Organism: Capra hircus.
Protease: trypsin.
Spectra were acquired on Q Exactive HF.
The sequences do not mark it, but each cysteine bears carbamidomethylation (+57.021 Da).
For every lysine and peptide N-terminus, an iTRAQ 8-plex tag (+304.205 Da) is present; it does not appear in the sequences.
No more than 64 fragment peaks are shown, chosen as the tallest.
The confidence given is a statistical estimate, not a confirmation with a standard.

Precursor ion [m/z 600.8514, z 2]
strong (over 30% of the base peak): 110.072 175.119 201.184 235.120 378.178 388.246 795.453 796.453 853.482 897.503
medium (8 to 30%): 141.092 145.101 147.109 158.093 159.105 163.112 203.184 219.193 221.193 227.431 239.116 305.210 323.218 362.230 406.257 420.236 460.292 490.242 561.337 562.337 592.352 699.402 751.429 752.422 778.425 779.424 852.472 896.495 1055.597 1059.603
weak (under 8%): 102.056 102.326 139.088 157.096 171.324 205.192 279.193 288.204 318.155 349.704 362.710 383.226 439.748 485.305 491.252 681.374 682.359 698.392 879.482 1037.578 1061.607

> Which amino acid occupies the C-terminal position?
The residue is arginine (R).

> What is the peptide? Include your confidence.
TPHTATLR
P(correct): 99%
Not ruled out: none in contention

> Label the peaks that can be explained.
{"y1": 175.119, "y2": 288.204, "y4": 460.292, "y5": 561.337, "y6": 698.392, "y6^2+": 349.704, "y7": 795.453, "b1": 406.257, "y1-NH3": 158.093, "y6-NH3": 681.374, "y7-NH3": 778.425, "b2-H2O": 485.305, "precursor-NH3^2+": 592.352, "immonium H": 110.072}

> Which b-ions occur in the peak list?
b1.

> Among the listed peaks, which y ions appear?
y1, y2, y4, y5, y6 and y7.

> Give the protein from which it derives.
Glycine--tRNA ligase (GARS1, A0A452EXW8), residues 777 to 784 (not unique: other genes encoding it, 1).

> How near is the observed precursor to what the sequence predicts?
The computed m/z is 600.8537; the error is therefore -3.9 ppm.